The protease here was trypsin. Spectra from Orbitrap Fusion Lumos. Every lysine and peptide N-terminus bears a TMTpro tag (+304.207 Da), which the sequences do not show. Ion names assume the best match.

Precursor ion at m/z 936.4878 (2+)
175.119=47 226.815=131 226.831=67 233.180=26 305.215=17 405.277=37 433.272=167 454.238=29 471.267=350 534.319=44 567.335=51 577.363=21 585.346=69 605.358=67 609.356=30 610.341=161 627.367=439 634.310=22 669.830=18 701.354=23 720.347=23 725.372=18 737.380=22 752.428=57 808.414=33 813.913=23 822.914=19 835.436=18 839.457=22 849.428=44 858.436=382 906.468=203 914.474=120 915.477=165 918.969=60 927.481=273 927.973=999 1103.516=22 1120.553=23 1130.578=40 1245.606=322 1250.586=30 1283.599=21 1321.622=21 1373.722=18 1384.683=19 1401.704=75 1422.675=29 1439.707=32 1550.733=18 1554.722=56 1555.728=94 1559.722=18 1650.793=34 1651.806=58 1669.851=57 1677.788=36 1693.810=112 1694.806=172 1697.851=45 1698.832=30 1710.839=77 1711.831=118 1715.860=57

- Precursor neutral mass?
  It comes to 1870.961 Da, via (m/z − 1.00728) × 2.

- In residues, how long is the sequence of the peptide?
  13 residues in total.

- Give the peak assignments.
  {"175.119": "y1", "305.215": "whole tag", "405.277": "a1", "433.272": "b1", "454.238": "y4-NH3", "471.267": "y4", "534.319": "b2", "577.363": "a3", "605.358": "b3", "610.341": "y5-NH3", "627.367": "y5", "634.310": "y10++", "669.830": "y11++", "701.354": "b9++", "720.347": "y12++", "725.372": "y6-NH3", "752.428": "b4", "813.913": "b11++", "839.457": "b5", "849.428": "b12++", "927.481": "p-H2O++", "927.973": "p-NH3++", "1103.516": "y9-NH3", "1120.553": "y9", "1130.578": "b7", "1245.606": "b8", "1250.586": "y10-NH3", "1321.622": "y11-NH3", "1384.683": "b9-NH3", "1401.704": "b9", "1422.675": "y12-NH3", "1439.707": "y12", "1669.851": "a12", "1697.851": "b12"}

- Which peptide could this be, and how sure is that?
  QTAFSQYDRPQAR [0.99]

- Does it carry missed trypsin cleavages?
  None.

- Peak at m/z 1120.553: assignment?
  m/z: 1120.553 | Ion: y9 | Description: the last 9 residues (SQYDRPQAR), charge 1+

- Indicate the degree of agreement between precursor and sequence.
  The m/z calculates to 936.4878, so the error is 0.0 ppm.